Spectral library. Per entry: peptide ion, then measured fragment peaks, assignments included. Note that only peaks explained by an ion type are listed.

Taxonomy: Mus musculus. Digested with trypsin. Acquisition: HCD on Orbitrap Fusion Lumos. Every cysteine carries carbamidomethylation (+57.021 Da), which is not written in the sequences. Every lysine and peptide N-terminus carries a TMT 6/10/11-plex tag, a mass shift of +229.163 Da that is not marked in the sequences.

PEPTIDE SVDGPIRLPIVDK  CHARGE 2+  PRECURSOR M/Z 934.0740
155.082/3 <int. GP>
230.170/69 <tag ion>
289.208/5 <a1>
317.203/6 <b1>
376.276/72 <y1>
416.270/5 <b2>
424.267/5 <int. GPIR>
491.303/10 <y2>
531.298/26 <b3>
588.324/4 <b4>
590.372/6 <y3>
668.930/100 <y10^2+>
746.441/9 <b12^2+>
798.452/6 <b6>
800.508/27 <y5>
913.591/11 <y6>
925.070/15 <parent-18^2+>
925.561/23 <parent-17^2+>
937.530/10 <b7-17>
1050.615/9 <b8-17>
1319.823/5 <y10-17>
1336.853/35 <y10>
1491.874/44 <b12>
Chance of being right: 0.99